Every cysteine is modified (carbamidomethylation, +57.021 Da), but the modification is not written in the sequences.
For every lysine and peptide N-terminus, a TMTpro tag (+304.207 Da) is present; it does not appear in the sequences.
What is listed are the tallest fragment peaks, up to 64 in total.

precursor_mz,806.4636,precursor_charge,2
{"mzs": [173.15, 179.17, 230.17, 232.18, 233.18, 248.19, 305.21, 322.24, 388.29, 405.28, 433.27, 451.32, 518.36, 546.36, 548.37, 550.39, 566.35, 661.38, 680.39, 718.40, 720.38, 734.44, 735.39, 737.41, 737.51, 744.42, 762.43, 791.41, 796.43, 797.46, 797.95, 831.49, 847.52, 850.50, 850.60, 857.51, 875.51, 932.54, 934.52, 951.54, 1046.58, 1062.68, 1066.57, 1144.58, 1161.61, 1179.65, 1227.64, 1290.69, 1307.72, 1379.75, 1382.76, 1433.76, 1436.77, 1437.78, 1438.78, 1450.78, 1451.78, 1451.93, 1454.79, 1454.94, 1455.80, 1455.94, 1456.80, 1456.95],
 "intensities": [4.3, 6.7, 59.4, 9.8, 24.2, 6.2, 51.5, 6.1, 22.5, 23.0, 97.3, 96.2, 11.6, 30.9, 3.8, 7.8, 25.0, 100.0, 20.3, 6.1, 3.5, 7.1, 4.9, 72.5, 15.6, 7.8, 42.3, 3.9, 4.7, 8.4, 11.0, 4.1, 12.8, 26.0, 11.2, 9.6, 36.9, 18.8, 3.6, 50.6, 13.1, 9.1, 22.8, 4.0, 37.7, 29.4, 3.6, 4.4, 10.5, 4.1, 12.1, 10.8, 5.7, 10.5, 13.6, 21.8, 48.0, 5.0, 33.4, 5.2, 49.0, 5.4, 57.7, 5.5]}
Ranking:
1. QLDTLGNDK 0.99
Matched intensity: 63%
Bond coverage: 8 of 8
Protein: Keratin, type II cytoskeletal 4 (KRT4, P19013)
Location: 198-206
Protein's organism: Homo sapiens
Measured neutral mass: 1610.913 Da
Order not fixed by the main ion series: none
Peaks accounted for: 305.21 whole tag | 405.28 a1 | 433.27 b1 | 451.32 y1 | 518.36 a2 | 546.36 b2 | 566.35 y2 | 661.38 b3 | 680.39 y3 | 720.38 y4-NH3 | 734.44 a4 | 737.41 y4 | 744.42 b4-H2O | 762.43 b4 | 797.46 prec-H2O++ | 797.95 prec-NH3++ | 847.52 a5 | 850.50 y5 | 857.51 b5-H2O | 875.51 b5 | 932.54 b6 | 934.52 y6-NH3 | 951.54 y6 | 1046.58 b7 | 1066.57 y7 | 1144.58 b8-NH3 | 1161.61 b8 | 1179.65 y8

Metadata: The sample: organism: Homo sapiens; influenza A virus; strain: A549; material: cells; fraction: F13. The digesting enzyme was trypsin. Precursors were fragmented using HCD.